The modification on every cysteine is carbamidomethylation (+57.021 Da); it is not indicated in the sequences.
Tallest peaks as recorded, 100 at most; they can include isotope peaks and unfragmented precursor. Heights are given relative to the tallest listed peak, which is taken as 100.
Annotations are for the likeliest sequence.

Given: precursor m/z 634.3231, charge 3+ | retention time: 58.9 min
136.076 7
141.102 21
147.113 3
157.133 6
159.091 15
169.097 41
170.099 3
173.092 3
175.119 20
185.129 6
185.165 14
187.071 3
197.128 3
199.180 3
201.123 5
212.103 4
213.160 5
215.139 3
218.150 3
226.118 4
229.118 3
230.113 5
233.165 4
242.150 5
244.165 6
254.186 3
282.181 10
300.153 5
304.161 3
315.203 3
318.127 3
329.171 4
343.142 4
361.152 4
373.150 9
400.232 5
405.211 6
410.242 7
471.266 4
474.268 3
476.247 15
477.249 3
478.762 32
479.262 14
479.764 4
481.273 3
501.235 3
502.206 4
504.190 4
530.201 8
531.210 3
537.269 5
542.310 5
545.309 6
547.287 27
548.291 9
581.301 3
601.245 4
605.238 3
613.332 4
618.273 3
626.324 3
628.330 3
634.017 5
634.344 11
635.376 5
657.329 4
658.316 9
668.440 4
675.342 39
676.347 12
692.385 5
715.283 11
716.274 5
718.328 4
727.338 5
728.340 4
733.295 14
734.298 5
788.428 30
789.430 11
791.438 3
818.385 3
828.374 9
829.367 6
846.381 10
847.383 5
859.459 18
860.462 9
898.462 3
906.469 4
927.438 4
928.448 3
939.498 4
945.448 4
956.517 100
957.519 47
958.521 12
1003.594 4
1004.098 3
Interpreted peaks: 956.52 is y9, 957.52 is y9+i, 169.10 is int(PA), 675.34 is y6, 478.76 is y9(2+), 788.43 is y7, 547.29 is y5, 141.10 is int(PA-CO), 175.12 is y1, 859.46 is y8, 476.25 is y4, 159.09 is W immonium, 479.26 is y9(2+)+i, 185.17 is int(LV-CO), 733.30 is b6, 958.52 is y9+2i, 676.35 is y6+i, 715.28 is b6-H2O, 789.43 is y7+i, 282.18 is int(PAI), 846.38 is b7, 828.37 is b7-H2O, 658.32 is y6-NH3, 373.15 is int(WAD), 860.46 is y8+i, 548.29 is y5+i, 530.20 is b4-NH3, 410.24 is int(PAIQ), 405.21 is y3, 157.13 is int(AI-CO), 185.13 is int(AI), 213.16 is int(LV), 230.11 is b2, 847.38 is b7+i, 242.15 is int(IQ), 734.30 is b6+i, 716.27 is b6-NH3, 201.12 is int(DL-CO), 300.15 is int(ADL), 945.45 is b8, 939.50 is y9-NH3, 601.25 is b5-NH3, 212.10 is b2-H2O, 479.76 is y9(2+)+2i, 504.19 is int(MWAD), 361.15 is b3, 927.44 is b8-H2O, 329.17 is y6-H2O(2+), 343.14 is b3-H2O, 657.33 is y6-H2O, 618.27 is b5, 229.12 is int(DL), 628.33 is precursor-H2O(3+), 318.13 is int(MW), 477.25 is y4+i, 818.39 is a7, 170.10 is int(PA)+i, 928.45 is b8-H2O+i, 173.09 is int(AT), 304.16 is y2, 187.07 is int(AD), 197.13 is int(VP)
Candidate: QTMWADLVPAIQAATER
Conf.: confident
Molecular formula: C83H133N23O26S; Error: -2.0 ppm; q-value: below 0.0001; Taxon: Frankia alni; Residues the ladder does not order: Q1-T2, W4-A5
Probably co-isolated: YGLIEPPAGVDVFMVAPK, 3+, precursor 635.01. Ions: 147.11 is y1, 244.17 is y2, 315.20 is y3, 545.31 is y5, 692.39 is y6, 898.46 is b9

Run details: The sample material stems from Frankia alni ACN14a. Recorded for this sample: strain: ACN14a. Cleavage enzyme: trypsin. Spectra from Q Exactive.